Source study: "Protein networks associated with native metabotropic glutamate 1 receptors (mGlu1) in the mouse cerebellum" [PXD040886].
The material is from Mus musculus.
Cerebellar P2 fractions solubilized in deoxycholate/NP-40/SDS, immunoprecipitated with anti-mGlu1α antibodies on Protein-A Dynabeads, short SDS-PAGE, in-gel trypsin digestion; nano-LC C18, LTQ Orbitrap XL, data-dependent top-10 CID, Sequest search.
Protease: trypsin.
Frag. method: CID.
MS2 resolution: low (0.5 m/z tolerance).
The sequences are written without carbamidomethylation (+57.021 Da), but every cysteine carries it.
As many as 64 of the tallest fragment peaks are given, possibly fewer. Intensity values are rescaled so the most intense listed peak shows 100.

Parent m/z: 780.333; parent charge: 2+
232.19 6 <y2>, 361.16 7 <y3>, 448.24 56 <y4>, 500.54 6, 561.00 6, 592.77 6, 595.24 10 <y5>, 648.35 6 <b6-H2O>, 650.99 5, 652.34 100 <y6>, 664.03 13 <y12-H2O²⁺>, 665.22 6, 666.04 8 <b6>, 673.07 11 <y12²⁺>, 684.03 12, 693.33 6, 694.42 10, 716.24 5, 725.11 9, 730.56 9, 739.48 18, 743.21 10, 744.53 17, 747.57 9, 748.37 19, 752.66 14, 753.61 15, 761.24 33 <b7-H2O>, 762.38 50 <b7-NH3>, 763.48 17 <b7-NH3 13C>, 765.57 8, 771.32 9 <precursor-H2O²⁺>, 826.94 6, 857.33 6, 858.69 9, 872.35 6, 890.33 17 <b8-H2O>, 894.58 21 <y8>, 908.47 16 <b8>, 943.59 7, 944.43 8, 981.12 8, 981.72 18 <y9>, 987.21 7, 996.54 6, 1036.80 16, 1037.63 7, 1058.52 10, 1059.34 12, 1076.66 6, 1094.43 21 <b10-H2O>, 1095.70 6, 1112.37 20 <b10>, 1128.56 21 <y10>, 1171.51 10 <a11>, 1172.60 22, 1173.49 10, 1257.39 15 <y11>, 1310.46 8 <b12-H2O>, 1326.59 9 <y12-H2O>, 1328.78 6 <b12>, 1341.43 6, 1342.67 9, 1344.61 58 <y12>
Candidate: SQSEM(+15.99)SLEGFSEGR - confident, 99%
Theoretical neutral mass: 1558.6570 Da
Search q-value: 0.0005
From protein: Diacylglycerol lipase-alpha (Dagla, Q6WQJ1)
Location: 728-741
Precursor neutral mass: 1558.651 Da